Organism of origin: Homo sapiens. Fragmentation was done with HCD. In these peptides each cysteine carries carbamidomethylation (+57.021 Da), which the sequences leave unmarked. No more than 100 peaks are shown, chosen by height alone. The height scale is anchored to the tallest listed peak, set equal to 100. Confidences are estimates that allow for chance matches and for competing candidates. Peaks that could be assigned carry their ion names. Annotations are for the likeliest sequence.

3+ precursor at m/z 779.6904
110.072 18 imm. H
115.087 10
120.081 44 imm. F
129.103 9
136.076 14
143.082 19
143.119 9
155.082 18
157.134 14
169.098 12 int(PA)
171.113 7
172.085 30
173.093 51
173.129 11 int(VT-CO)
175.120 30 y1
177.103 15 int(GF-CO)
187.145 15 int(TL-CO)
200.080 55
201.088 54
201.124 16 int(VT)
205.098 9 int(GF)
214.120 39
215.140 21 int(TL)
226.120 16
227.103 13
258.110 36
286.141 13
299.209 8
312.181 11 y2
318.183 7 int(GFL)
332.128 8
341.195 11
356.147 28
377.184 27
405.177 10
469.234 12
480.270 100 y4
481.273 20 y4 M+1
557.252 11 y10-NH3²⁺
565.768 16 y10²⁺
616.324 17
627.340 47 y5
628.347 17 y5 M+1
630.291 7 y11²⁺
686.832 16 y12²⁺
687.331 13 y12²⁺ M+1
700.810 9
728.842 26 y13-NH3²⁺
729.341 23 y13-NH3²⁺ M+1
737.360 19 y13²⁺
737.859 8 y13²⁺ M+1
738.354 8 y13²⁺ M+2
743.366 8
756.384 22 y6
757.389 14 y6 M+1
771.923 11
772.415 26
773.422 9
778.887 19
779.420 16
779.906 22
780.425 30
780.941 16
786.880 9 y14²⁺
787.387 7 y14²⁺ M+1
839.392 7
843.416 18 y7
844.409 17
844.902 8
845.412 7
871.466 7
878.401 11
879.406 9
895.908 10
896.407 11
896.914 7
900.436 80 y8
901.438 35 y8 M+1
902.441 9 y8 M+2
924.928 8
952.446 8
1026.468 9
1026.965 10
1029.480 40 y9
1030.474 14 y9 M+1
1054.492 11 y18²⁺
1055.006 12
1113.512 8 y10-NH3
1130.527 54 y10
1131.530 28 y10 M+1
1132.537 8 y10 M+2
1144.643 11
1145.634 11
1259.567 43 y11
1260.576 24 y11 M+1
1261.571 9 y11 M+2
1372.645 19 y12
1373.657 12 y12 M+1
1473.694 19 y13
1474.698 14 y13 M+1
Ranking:
1) [Carbamyl]-EGFLCDVTLETEGSEFPAHR, very strong, 99%
Modified residues: carbamylation on the N-terminus
Chemical formula: C100H149N27O36S
Theoretical neutral mass: 2336.0379 Da
Mass error: +4.9 ppm
Explained intensity: 55%
Bond coverage: 14 of 19
Protein's organism: Homo sapiens
Measured neutral mass: 2336.049 Da
Residues whose order the peaks leave open: E1-G2, F3-D6, P17-A18